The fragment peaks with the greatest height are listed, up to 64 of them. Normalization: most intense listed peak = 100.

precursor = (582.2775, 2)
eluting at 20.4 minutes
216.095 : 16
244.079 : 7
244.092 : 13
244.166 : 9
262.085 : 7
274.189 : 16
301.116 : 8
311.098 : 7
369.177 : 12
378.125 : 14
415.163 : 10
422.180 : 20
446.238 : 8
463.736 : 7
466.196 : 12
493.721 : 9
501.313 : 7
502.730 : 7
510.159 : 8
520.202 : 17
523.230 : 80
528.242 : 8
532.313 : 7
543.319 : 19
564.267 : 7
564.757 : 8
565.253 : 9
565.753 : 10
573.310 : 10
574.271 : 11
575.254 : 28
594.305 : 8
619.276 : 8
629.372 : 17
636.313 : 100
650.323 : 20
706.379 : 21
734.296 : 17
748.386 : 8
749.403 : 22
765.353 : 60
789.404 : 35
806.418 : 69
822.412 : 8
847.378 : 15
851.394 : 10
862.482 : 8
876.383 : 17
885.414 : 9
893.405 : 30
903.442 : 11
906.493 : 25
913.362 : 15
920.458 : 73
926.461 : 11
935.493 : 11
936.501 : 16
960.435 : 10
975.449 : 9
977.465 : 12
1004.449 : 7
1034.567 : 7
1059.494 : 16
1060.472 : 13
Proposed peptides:
* NENGLLTC(cam)SR (prob. 0.99)
Formula: C45H78N16O18S
Monoisotopic mass: 1162.5401 Da
Bonds covered: 6 of 9
Measured neutral mass: 1162.540 Da
Stretches of unproven order: N1-E2, C8-R10
Explained peaks:
a(2): 216.095
b(2): 244.092
int TC(cam): 262.085
int ENG: 301.116
b(4): 415.163
y(3): 422.180
y(4): 523.230
b(5): 528.242
y(5)-NH3: 619.276
y(5): 636.313
y(6): 749.403
y(7)-NH3: 789.404
y(7): 806.418
y(8)-NH3: 903.442
y(8): 920.458

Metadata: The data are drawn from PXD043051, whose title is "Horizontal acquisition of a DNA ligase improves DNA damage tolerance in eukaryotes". Sampled organism(s): Adineta vaga. Experimental condition: material: whole animal soluble protein extract. Digestion of the proteins employed trypsin. MS/MS acquired on timsTOF Pro.